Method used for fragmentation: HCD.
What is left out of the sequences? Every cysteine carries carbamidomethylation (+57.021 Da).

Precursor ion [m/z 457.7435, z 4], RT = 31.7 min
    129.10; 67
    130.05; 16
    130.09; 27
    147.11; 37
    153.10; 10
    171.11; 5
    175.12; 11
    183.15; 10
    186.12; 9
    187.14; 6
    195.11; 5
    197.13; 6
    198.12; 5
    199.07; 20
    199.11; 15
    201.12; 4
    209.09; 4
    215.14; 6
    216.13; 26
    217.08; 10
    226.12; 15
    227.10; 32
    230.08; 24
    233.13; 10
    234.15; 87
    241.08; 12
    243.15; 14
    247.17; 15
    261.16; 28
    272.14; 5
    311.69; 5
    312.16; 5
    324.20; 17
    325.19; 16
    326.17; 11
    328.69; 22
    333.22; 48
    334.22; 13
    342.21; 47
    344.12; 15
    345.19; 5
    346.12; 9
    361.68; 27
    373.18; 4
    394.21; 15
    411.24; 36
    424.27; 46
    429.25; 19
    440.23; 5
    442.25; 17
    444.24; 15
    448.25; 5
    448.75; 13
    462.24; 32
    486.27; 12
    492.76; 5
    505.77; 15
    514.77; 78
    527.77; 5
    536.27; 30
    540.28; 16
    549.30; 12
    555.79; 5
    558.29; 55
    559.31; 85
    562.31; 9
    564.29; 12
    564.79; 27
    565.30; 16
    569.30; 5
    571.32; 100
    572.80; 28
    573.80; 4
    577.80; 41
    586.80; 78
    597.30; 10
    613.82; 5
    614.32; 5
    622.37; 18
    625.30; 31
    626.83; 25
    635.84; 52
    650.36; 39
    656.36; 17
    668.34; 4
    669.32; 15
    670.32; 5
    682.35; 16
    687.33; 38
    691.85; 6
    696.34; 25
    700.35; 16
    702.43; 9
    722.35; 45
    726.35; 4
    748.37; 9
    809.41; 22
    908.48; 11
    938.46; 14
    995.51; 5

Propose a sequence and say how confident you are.
  KNVSEELDRTPPEVSK - almost certain

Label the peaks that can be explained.
| m/z | ion |
|---|---|
| 571.32 | y10++ |
| 234.15 | y2 |
| 559.31 | y5 |
| 514.77 | y9++ |
| 586.80 | b10++ |
| 129.10 | y1-H2O |
| 558.29 | b5 |
| 635.84 | y11++ |
| 333.22 | y3 |
| 342.21 | b3 |
| 577.80 | b10-H2O++ |
| 687.33 | b6 |
| 147.11 | y1 |
| 411.24 | b4-H2O |
| 227.10 | internal PE |
| 536.27 | b9++ |
| 130.09 | y1-NH3 |
| 216.13 | y2-H2O |
| 626.83 | y11-H2O++ |
| 328.69 | y6++ |
| 199.07 | internal SE-H2O |
| 429.25 | b4 |
| 324.20 | b3-H2O |
| 656.36 | y6 |
| 700.35 | y12++ |
| 540.28 | b5-H2O |
| 325.19 | b3-NH3 |
| 199.11 | internal TP |
| 444.24 | y4-H2O |
| 505.77 | y9-H2O++ |
| 669.32 | b6-H2O |
| 226.12 | b2-NH3 |
| 243.15 | b2 |
| 486.27 | internal LDRT |
| 326.17 | internal PEV |
| 217.08 | internal SE |
| 562.31 | y10-H2O++ |
| 346.12 | internal SEE |
| 748.37 | b13++ |
| 691.85 | y12-NH3++ |
| 171.11 | internal TP-CO |
| 448.25 | y8-H2O++ |
| 195.11 | internal PP |
| 272.14 | internal DR |
| 209.09 | internal PE-H2O |
| 373.18 | internal DRT |